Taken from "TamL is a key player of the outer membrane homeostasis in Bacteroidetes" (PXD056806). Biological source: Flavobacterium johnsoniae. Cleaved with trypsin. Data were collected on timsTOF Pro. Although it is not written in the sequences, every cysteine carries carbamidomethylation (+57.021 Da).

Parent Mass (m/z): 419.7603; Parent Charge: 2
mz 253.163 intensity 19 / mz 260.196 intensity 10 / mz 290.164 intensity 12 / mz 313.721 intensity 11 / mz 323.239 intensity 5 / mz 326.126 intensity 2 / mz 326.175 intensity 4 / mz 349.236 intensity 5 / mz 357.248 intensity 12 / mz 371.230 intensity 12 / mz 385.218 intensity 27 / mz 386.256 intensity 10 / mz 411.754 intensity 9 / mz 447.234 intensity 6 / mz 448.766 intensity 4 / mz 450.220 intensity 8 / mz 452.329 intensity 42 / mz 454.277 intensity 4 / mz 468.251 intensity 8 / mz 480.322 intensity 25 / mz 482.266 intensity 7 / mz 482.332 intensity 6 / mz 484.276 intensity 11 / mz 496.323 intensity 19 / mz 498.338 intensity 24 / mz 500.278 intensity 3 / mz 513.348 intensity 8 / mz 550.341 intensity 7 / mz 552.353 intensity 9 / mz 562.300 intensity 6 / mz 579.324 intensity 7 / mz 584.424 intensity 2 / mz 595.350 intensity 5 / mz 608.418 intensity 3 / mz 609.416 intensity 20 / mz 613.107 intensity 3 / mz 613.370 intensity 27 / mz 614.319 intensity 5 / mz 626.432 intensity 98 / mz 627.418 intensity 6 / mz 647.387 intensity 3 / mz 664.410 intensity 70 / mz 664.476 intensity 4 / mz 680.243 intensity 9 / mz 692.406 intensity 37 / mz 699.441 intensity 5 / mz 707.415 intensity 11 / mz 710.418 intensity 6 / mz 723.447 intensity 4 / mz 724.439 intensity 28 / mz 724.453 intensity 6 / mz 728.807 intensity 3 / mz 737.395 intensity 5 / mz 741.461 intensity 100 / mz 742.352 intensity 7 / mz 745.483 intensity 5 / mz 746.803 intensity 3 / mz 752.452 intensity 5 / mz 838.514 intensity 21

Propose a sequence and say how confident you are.
PDLRPIK - 0.99

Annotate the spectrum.
y2 (260.196), y3 (357.248), y4 (513.348), y5 (626.432), y5(2+) (313.721), y6 (741.461), y6(2+) (371.230), b3 (326.175), b4 (482.266), b5 (579.324), b5(2+) (290.164), b6 (692.406), y4-NH3 (496.323), y5-NH3 (609.416), y6-H2O (723.447), y6-NH3 (724.439), b5-NH3 (562.300), a4 (454.277), a6 (664.410), p (838.514), DLR internal (385.218)